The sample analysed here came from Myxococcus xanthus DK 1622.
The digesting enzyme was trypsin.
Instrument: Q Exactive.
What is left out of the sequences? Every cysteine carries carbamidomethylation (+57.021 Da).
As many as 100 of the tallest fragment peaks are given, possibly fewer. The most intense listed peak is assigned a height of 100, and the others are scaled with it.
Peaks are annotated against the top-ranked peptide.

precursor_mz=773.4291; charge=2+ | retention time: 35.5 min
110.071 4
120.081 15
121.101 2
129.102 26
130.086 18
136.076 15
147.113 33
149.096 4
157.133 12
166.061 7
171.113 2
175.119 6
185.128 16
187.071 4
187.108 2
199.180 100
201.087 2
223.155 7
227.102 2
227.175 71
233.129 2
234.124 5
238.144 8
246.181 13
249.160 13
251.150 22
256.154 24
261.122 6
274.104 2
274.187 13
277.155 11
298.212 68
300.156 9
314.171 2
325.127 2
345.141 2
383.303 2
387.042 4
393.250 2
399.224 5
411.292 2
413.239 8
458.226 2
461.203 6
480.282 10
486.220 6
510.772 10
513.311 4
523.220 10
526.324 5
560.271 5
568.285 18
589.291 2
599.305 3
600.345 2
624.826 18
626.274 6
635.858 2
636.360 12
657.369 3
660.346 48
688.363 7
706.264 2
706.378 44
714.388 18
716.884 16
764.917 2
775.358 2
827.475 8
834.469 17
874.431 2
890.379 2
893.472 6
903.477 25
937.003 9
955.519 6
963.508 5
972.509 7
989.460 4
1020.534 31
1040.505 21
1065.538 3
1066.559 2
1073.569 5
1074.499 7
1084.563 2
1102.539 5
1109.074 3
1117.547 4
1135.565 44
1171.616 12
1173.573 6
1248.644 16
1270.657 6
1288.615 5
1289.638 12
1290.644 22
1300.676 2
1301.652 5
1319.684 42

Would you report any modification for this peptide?
The answer is no.

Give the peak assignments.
[(147.113, "y1"), (246.181, "y2"), (393.250, "y3"), (480.282, "y4"), (706.378, "y6"), (834.469, "y7"), (963.508, "y8"), (1020.534, "y9"), (510.772, "y9^2"), (1135.565, "y10"), (568.285, "y10^2"), (1248.644, "y11"), (624.826, "y11^2"), (1319.684, "y12"), (660.346, "y12^2"), (716.884, "y13^2"), (227.175, "b2"), (298.212, "b3"), (411.292, "b4"), (526.324, "b5"), (1300.676, "b12"), (129.102, "y1-H2O"), (130.086, "y1-NH3"), (688.363, "y6-H2O"), (1117.547, "y10-H2O"), (199.180, "a2"), (383.303, "a4"), (764.917, "precursor-NH3^2"), (157.133, "int IA-CO"), (185.128, "int IA"), (187.071, "int GE"), (227.102, "int PE"), (300.156, "int ALD"), (413.239, "int IALD"), (461.203, "int PESF"), (560.271, "int PESFV"), (120.081, "immonium F")]

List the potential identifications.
{"IIALDGEKPESFVK": "almost certain"}

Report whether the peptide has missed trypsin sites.
No, none.

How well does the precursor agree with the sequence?
Calc. m/z 773.4298, error -0.9 ppm.

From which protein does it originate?
Peptidase, M50A (S2P protease) subfamily (MXAN_2557, Q1D997), residues 344 to 357.